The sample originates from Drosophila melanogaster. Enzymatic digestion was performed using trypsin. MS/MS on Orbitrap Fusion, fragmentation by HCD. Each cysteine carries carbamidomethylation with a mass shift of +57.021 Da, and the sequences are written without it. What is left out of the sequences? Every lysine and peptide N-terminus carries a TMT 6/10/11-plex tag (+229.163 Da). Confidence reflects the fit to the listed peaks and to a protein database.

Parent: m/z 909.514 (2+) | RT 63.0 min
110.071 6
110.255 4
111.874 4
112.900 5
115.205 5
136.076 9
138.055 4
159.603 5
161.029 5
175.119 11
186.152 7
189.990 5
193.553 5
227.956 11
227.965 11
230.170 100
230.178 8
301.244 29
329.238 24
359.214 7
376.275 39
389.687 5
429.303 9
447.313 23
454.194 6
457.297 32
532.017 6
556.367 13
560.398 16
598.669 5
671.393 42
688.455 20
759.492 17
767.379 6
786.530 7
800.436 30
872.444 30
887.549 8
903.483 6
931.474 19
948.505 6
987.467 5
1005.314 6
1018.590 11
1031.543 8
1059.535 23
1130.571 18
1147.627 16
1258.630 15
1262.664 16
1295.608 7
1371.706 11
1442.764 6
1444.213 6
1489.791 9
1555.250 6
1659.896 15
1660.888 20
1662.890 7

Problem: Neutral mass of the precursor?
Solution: Taking the proton mass 1.00728 off the m/z and then multiplying by 2 gives 1817.013 Da.

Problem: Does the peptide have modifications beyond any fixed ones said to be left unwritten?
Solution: No, none.

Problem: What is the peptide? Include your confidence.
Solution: VQVDEMQAQLAK, 0.99

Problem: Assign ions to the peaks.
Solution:
230.170 intact tag
671.393 b4
376.275 y1
457.297 b2
800.436 b5
301.244 a1
329.238 b1
1059.535 b7
447.313 y2
688.455 y4
931.474 b6
1130.571 b8
759.492 y5
1147.627 y8
560.398 y3
1262.664 y9
1258.630 b9
556.367 b3
1371.706 b10
1018.590 y7
429.303 a2
1489.791 y11
1031.543 a7
887.549 y6
1442.764 b11
903.483 a6

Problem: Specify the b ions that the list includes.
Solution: b1, b2, b3, b4, b5, b6, b7, b8, b9, b10 and b11.

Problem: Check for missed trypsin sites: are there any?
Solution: It has none.

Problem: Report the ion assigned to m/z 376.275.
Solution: The peak at m/z 376.275 is y1: the last residue (K), charge 1+.

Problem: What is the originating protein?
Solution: Myosin heavy chain, non-muscle (zip, Q99323), residues 1160 to 1171; it is shared, with other genes numbering 1.